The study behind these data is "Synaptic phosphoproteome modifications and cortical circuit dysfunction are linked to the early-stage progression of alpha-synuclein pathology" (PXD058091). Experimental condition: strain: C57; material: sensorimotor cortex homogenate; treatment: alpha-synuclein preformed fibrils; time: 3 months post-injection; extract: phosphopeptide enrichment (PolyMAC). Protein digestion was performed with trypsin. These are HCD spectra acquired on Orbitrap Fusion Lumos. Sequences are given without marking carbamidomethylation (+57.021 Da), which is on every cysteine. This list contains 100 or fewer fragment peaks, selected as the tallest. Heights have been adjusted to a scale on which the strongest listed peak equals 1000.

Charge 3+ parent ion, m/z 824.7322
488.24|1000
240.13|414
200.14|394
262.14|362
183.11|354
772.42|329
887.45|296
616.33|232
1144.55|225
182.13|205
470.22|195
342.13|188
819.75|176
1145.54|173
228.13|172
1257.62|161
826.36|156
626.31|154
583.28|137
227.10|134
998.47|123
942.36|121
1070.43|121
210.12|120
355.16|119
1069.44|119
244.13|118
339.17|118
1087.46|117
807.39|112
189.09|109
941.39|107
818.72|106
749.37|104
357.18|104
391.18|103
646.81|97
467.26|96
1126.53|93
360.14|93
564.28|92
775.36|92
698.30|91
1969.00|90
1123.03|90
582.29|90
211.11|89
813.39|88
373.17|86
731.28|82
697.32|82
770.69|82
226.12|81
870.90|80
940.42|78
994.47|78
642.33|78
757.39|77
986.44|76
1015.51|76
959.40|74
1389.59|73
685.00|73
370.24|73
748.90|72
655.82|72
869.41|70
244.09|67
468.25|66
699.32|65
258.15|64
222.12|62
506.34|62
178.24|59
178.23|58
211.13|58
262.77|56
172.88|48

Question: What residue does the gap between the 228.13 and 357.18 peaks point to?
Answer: The spacing comes out at 129.05. That corresponds to glutamate (E), residue mass 129.04.

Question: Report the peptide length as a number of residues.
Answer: Residue count: 21.

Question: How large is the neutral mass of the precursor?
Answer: The neutral mass is 2471.175 Da, from (m/z − 1.00728) × 3.

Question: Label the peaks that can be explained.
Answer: y2 (262.14), y3 (391.18), y4 (488.24), y5 (616.33), y7 (772.42), y8 (887.45), y9 (1015.51), y10 (1144.55), y11 (1257.62), y13 2+ (757.39), y17 2+ (994.47), y19 2+ (1123.03), b2 (228.13), b3 (357.18), b8 (959.40), b9 (1087.46), y2-H2O (244.13), y3-H2O (373.17), y4-H2O (470.22), y9-NH3 (998.47), y10-H2O (1126.53), y13-NH3 2+ (748.90), b2-H2O (210.12), b2-NH3 (211.11), b3-H2O (339.17), b4-H2O (467.26), b5-H2O (582.29), b5-NH3 (583.28), b6-H2O (697.32), b6-NH3 (698.30), b7-H2O (826.36), b8-H2O (941.39), b8-NH3 (942.36), b9-H2O (1069.44), b9-NH3 (1070.43), b11-H2O 2+ (655.82), b15-NH3 2+ (870.90), a2 (200.14), p-H2O 3+ (818.72), internal-PE (227.10), internal-EK-H2O (240.13), internal-DQ (244.09), internal-EK (258.15), internal-PED (342.13), internal-QKI (370.24)

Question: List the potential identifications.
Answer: QVEKN[Deamidated]DEDQKIEQDGVKPEDK (secure, 98%)

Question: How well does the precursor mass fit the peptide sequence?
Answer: The m/z calculates to 824.7294, so the error is +3.4 ppm.

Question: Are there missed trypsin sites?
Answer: It contains 2, located after K4 and K10.